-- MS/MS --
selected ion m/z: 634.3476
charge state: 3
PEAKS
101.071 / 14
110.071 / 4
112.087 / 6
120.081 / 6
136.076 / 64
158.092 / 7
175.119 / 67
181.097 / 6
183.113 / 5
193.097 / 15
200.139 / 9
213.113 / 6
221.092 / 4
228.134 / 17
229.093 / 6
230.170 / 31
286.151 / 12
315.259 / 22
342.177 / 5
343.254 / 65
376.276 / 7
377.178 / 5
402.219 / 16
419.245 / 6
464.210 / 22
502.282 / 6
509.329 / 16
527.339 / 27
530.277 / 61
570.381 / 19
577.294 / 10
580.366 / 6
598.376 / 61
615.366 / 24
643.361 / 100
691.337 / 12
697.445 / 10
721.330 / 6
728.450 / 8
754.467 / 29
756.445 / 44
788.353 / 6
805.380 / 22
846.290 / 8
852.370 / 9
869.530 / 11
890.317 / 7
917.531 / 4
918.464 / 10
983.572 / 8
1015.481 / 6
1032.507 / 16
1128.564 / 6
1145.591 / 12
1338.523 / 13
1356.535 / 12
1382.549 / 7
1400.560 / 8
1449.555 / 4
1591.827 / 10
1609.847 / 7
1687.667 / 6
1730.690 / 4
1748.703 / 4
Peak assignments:
  101.071 imm. Q
  112.087 imm. R-NH3
  158.092 y1-NH3
  175.119 y1
  200.139 int LN-CO
  228.134 int LN
  229.093 int NN
  230.170 intact tag
  342.177 int NLN
  377.178 y3
  402.219 b2
  464.210 y4
  502.282 a3
  530.277 b3
  577.294 y5
  615.366 a4
  643.361 b4
  691.337 y6
  728.450 a5
  756.445 b5
  788.353 y7-NH3
  805.380 y7
  869.530 b6
  918.464 y8
  983.572 b7
  1015.481 y9-NH3
  1032.507 y9
  1128.564 y10-NH3
  1145.591 y10
Top hit: (+229.16)-GDQLILNLNNISSDR (confidence 0.99)
Modified residues: a TMT 6/10/11-plex tag on the N-terminus
Share of listed intensity explained: 53%
Cleavages seen: 12 of 14
From protein: BPI fold-containing family B member 1 (BPIFB1, Q8TDL5)
Position in protein: 392-406
Protein's organism: Homo sapiens
Residues the ladder does not order: G1-D2, S13-D14

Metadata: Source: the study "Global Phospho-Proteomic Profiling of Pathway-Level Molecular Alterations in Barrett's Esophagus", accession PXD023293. Origin (species): Homo sapiens. Peptides were produced with trypsin as the protease. Data were collected on Q Exactive HF-X. Processing: isotope clusters collapsed and converted to charge 1; other peaks left as measured.